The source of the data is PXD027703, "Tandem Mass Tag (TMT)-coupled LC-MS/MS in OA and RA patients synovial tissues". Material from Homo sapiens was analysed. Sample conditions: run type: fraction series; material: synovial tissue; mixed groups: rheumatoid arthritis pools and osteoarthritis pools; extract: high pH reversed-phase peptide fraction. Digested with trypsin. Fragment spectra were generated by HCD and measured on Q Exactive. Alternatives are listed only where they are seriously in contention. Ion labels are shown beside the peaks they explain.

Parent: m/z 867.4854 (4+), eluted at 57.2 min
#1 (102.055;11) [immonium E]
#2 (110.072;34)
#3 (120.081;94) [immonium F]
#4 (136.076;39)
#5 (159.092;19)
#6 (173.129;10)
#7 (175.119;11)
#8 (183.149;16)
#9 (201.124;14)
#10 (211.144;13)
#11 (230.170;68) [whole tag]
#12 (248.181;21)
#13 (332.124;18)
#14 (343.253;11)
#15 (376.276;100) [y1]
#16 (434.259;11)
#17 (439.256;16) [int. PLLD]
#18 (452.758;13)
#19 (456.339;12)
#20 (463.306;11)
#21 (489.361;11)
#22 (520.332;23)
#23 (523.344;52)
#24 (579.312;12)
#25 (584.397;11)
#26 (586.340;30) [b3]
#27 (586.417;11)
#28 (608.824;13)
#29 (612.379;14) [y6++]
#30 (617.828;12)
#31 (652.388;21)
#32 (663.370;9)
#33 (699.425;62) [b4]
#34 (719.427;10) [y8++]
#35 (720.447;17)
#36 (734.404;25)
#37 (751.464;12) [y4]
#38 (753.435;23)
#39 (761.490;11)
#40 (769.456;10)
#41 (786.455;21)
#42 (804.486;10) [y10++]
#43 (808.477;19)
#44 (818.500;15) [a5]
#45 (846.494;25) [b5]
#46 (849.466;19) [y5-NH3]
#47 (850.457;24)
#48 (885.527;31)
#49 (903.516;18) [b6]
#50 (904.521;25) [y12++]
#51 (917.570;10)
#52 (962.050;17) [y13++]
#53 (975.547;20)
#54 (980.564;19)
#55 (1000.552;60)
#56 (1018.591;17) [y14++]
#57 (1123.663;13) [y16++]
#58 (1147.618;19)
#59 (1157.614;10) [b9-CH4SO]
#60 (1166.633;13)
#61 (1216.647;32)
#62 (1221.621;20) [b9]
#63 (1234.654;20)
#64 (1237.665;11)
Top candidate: [TMT6plex]-ENILFGM[Oxidation]GNPLLDISAVVDK[TMT6plex]DFLDK[TMT6plex] - 98%
Modified residues: a TMT 6/10/11-plex tag on the N-terminus, oxidation on M7, a TMT 6/10/11-plex tag on K20 and a TMT 6/10/11-plex tag on K25
Molecular formula: C149[13C]12H259N32[15N]3O46S
Share of listed intensity explained: 43%
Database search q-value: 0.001
Species: Homo sapiens
Measured neutral mass: 3465.912 Da
Residues whose order the peaks leave open: E1-I3, M7-N9, P10-L11, I14-S15, A16-V17, V18-D19, K20-D21, F22-D24